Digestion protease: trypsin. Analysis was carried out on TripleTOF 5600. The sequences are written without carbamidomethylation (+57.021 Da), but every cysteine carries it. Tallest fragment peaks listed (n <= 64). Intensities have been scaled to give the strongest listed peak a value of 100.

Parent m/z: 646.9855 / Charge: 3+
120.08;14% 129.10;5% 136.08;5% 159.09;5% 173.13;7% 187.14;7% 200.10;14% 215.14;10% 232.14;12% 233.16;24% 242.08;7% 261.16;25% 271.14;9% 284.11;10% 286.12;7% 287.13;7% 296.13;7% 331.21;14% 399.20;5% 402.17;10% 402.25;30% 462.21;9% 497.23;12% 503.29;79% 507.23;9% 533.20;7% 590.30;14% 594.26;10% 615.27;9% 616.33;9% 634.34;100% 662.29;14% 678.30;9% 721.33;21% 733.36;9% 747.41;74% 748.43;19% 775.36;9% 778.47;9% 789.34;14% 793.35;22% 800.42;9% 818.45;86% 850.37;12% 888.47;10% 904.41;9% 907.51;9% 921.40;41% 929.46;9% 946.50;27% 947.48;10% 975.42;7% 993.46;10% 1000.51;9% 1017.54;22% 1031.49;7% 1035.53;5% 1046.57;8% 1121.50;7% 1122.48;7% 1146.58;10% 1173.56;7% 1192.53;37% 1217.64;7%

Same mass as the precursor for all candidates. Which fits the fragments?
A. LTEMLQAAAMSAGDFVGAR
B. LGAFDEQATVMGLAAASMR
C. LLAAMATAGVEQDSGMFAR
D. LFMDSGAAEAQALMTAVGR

Answer: D

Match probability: 99%
Explained peaks: y2+ = 232.14 | y3+ = 331.21 | y4+ = 402.25 | y5+ = 503.29 | y6+ = 634.34 | y7+ = 747.41 | y8+ = 818.45 | y9+ = 946.50 | y10+ = 1017.54 | y11+ = 1146.58 | y12+ = 1217.64 | b2+ = 261.16 | b4+ = 507.23 | b5+ = 594.26 | b8+ = 793.35 | b11+ = 1121.50 | b12+ = 1192.53 | y6-H2O+ = 616.33 | y10-NH3+ = 1000.51 | b8-H2O+ = 775.36 | b10-H2O+ = 975.42 | a2+ = 233.16 | int. AQ = 200.10 | int. AQA = 271.14 | int. SGAA = 287.13 | immonium F = 120.08